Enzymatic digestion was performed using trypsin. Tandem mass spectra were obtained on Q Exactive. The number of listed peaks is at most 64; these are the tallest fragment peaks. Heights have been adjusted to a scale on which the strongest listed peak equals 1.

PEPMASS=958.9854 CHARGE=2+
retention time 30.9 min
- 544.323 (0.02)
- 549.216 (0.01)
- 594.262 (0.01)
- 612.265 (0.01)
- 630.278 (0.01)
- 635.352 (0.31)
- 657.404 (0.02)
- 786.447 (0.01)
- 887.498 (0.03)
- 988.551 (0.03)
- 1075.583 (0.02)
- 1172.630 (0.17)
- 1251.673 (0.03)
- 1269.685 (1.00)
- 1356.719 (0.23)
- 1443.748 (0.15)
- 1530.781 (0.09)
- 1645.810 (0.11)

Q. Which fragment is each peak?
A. 544.323 y4; 657.404 y5; 786.447 y6; 887.498 y7; 988.551 y8; 1075.583 y9; 1172.630 y10; 1269.685 y11; 635.352 y11++; 1356.719 y12; 1443.748 y13; 1530.781 y14; 1645.810 y15; 1251.673 y11-H2O; 630.278 b7-H2O

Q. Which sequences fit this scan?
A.
1) TAVDSSSPPSTTELQIQR (99%)

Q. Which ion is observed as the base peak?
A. The peak at m/z 1269.685 comes from y11, that is, the last 11 residues (PPSTTELQIQR), charge 1+.

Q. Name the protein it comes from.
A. AT3g61870/F21F14_40 (F21F14.40, Q9M277), residues 140 to 157; the same sequence is also encoded elsewhere (other genes: 2).

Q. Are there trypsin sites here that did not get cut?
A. Zero missed sites.

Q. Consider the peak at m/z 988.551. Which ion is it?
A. m/z 988.551 is assigned as y8, that is, the last 8 residues (TTELQIQR), charge 1+.